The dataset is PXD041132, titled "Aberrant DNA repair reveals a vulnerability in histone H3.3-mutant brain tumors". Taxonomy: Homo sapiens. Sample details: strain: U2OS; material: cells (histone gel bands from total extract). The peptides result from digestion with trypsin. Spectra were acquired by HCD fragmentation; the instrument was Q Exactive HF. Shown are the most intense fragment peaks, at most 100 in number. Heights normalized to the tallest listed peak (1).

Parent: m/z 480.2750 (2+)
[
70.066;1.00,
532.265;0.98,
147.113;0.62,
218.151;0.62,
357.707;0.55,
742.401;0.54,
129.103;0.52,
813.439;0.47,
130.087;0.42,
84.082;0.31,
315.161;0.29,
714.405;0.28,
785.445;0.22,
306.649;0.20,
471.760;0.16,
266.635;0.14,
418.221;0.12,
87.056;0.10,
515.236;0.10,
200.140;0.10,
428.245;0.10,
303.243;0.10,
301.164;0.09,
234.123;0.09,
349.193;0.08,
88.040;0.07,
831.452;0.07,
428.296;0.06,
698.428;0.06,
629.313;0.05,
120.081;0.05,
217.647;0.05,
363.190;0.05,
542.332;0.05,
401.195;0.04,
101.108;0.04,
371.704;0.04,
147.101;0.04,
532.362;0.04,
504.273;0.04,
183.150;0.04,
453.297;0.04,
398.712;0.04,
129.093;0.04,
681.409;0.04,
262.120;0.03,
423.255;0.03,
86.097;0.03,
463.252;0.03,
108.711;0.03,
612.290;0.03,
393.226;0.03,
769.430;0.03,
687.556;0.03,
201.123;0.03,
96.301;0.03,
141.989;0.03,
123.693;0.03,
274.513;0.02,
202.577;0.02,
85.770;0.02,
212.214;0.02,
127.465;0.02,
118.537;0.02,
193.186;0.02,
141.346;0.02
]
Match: NFRNPLAK
Probability correct: 99%
Calculated mass: 958.5348 Da
Precursor mass error: +0.6 ppm
Intensity explained: 82%
Bonds covered: 7 of 7
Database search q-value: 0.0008
Species: Homo sapiens
Fragment ions: 70.066 is imm. P; 84.082 is imm. K-NH3; 86.097 is imm. L/I; 87.056 is a1; 101.108 is imm. K; 120.081 is imm. F; 129.103 is y1-H2O; 130.087 is y1-NH3; 147.113 is y1; 200.140 is y2-H2O; 201.123 is y2-NH3; 218.151 is y2; 234.123 is a2; 262.120 is b2; 266.635 is b4^2; 306.649 is b5-NH3^2; 315.161 is b5^2; 363.190 is b6-NH3^2; 371.704 is b6^2; 398.712 is b7-NH3^2; 401.195 is b3-NH3; 418.221 is b3; 423.255 is y7^2; 471.760 is precursor-NH3^2; 504.273 is a4; 515.236 is b4-NH3; 532.265 is b4; 542.332 is y5; 612.290 is b5-NH3; 629.313 is b5; 681.409 is y6-NH3; 698.428 is y6; 714.405 is a6; 742.401 is b6; 785.445 is a7; 813.439 is b7